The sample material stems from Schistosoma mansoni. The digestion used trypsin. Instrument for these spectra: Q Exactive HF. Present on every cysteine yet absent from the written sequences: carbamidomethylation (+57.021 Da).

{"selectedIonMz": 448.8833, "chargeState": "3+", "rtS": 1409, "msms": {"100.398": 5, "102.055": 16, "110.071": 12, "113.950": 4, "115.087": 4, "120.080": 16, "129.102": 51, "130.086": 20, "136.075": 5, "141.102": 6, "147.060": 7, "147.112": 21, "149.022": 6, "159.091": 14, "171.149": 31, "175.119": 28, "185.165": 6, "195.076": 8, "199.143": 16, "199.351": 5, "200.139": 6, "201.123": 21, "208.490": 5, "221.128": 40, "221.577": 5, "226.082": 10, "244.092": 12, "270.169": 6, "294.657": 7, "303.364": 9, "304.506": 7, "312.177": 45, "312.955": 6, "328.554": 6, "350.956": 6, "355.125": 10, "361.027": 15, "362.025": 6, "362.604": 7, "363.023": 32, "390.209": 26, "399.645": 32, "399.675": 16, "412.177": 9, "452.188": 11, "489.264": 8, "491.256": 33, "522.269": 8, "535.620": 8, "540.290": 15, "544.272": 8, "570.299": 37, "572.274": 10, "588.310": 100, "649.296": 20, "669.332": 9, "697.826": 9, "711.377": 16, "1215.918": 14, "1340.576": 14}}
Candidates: {"VVENEADPTQSR": "highly likely, 90%"}
PTMs: none
Error: -2.7 ppm
Explained intensity: 31%
Backbone bonds with an ion: 5 of 11
Organism: Schistosoma mansoni
Measured neutral mass: 1343.628 Da
Fragment ions:
102.06  imm. E
171.15  a2
175.12  y1
199.14  b2
294.66  y5^2
390.21  y3
491.26  y4
570.30  y5-H2O
588.31  y5